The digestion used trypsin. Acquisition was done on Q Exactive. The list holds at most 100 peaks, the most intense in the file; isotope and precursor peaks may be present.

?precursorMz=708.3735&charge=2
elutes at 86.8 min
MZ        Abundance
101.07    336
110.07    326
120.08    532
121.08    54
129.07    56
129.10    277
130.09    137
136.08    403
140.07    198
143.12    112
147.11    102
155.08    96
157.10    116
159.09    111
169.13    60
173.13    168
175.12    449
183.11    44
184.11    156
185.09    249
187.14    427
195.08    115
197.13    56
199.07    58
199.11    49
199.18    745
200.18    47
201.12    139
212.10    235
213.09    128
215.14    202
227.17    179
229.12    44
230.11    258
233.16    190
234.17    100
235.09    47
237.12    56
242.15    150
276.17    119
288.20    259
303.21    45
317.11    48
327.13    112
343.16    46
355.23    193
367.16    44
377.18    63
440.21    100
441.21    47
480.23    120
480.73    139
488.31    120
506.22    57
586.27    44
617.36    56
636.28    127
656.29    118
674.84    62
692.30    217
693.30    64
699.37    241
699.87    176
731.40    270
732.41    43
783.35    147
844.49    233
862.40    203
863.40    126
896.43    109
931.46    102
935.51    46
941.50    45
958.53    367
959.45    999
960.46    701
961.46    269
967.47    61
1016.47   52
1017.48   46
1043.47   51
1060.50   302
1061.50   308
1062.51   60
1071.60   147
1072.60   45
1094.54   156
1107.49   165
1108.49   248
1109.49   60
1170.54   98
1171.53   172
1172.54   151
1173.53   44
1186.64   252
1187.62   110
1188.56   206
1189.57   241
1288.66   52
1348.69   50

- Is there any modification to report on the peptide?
  None.

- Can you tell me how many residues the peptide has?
  The peptide has 12 residues.

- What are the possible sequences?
  QTDLNLNEVITR, 0.90

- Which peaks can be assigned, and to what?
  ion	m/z
y1	175.12
y2	276.17
y4	488.31
y5	617.36
y6	731.40
y7	844.49
y8	958.53
y9	1071.60
y10	1186.64
b2	230.11
y8-NH3	941.50
b2-H2O	212.10
b2-NH3	213.09
b3-H2O	327.13
b4-H2O	440.21
b4-NH3	441.21
a1	101.07
p-H2O++	699.37
DLN internal	343.16
p-H2O++ iso1	699.87
y9 iso1	1072.60

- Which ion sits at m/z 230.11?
  m/z 230.11 is due to b2, that is, the first 2 residues (QT), charge 1+.